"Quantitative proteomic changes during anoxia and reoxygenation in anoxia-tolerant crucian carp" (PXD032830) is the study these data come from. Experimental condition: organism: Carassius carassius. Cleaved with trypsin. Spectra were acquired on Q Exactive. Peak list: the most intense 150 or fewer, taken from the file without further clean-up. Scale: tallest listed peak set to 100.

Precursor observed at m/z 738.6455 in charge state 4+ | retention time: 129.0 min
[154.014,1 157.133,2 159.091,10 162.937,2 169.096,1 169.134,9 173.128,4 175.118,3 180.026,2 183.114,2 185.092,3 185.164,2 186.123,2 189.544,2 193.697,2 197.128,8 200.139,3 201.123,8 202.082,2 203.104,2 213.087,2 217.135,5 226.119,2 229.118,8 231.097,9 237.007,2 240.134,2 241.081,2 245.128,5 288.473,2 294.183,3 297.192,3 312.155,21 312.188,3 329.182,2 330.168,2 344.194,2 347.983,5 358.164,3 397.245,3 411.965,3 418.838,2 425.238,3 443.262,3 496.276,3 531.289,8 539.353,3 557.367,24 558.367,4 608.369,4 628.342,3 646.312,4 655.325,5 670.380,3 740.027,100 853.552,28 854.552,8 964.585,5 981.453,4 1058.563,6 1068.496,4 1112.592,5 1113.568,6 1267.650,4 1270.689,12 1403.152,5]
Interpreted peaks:
mz,ion
557.367,y5
853.552,y8
197.128,b2
312.155,b3
425.238,b4
655.325,b6
539.353,y5-H2O
964.585,y9-NH3
981.453,b9-H2O
1068.496,b10-H2O
169.134,a2
397.245,a4
169.096,int(PA)
173.128,int(SL-CO)
183.114,int(SL-H2O)
200.139,int(AK)
201.123,int(SL)
203.104,int(TE-CO)
213.087,int(TE-H2O)
226.119,int(QP)
229.118,int(DI)
231.097,int(TE)
297.192,int(PAK)
329.182,int(GSLA)
330.168,int(DIT)
159.091,Imm-W
558.367,y5 isotope
854.552,y8 isotope
Candidate peptides:
1) PVDITEWTGSLALTEVEEQPAKPLTVK	60%